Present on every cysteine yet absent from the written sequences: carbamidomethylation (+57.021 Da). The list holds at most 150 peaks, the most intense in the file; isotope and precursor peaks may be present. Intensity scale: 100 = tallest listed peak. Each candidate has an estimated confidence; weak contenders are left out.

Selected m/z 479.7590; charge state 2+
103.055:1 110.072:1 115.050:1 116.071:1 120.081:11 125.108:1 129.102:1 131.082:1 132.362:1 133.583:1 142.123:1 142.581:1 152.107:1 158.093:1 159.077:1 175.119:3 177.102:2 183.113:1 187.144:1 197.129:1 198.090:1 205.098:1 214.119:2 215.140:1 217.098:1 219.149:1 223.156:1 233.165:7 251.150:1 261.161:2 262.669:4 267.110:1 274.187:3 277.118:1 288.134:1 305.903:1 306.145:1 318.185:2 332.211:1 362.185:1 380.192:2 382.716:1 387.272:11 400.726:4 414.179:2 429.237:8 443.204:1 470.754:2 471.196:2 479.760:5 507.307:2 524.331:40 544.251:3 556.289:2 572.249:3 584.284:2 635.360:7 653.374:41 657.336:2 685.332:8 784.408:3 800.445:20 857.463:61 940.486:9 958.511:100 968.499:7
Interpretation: TGFEHLVR
Estimated confidence: very strong, 99%
Also possible: nothing close
Modified residues: none
Elemental formula: C43H67N13O12
Calculated mass: 957.5032 Da
Precursor error: +0.2 ppm
Intensity explained: 90%
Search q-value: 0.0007
Precursor neutral mass: 957.503 Da
Termini: one end was not made by the enzyme
Residues whose order the peaks leave open: none
Fragment assignments:
mz,ion
110.072,imm(H)
120.081,imm(F)
131.082,a2+
158.093,y1-NH3+
159.077,b2+
175.119,y1+
177.102,internal GF-CO
205.098,internal GF
223.156,internal HL-CO
251.150,internal HL
262.669,y4++
267.110,internal EH
274.187,y2+
277.118,internal FE
288.134,b3-H2O+
306.145,b3+
318.185,y5-H2O++
362.185,internal EHL-H2O
380.192,internal EHL
387.272,y3+
400.726,y6++
414.179,internal FEH
429.237,y7++
470.754,prec-H2O++
471.196,internal GFEH
479.760,prec++
507.307,y4-NH3+
524.331,y4+
544.251,a5+
572.249,b5+
635.360,y5-H2O+
653.374,y5+
657.336,a6+
685.332,b6+
784.408,b7+
800.445,y6+
857.463,y7+
958.511,prec+

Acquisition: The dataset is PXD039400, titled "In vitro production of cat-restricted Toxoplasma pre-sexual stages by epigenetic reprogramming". Species in the dataset: Homo sapiens and Toxoplasma gondii RH. Sample conditions: strain: RH AP2XII-1 mAID / AP2XI-2 mAID; material: infected human foreskin fibroblast cells; genotype: AP2XII-1 and AP2XI-2 conditional double knockdown (auxin-inducible degron); treatment: indole-3-acetic acid (AP2 depletion); time: 48 h; medium: DMEM with 10% fetal bovine serum. The digest was prepared with trypsin. Spectra from Q Exactive HF.